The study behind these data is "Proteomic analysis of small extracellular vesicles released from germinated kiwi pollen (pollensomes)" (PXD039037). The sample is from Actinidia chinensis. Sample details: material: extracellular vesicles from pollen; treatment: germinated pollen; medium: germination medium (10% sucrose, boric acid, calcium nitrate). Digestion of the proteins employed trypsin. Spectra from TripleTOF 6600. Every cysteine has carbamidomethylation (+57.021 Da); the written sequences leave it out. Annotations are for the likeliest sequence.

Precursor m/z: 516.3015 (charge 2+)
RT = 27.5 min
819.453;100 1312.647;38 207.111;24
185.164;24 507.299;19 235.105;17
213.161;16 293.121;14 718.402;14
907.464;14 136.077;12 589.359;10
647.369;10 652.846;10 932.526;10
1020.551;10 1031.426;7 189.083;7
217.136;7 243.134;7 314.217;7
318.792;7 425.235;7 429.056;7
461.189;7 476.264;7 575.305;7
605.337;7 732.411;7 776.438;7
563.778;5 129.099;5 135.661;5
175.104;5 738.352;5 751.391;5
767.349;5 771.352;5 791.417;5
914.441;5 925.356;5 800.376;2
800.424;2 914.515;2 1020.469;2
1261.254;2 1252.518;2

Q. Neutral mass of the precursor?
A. 1030.588 Da, which is the difference m/z − 1.00728 multiplied by 2.

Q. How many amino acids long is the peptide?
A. Peptide length = 9 residues.

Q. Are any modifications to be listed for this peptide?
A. None to report.

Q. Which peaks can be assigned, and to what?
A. y5 589.359; y6 +E 718.402; y7 +T 819.453; y8 +L 932.526; b2 +VL 213.161; y8-H2O 914.515; b4-H2O 425.235; a2 185.164; p-H2O^2 507.299; EI internal 243.134

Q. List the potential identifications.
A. VLTEISIEK, secure, 99%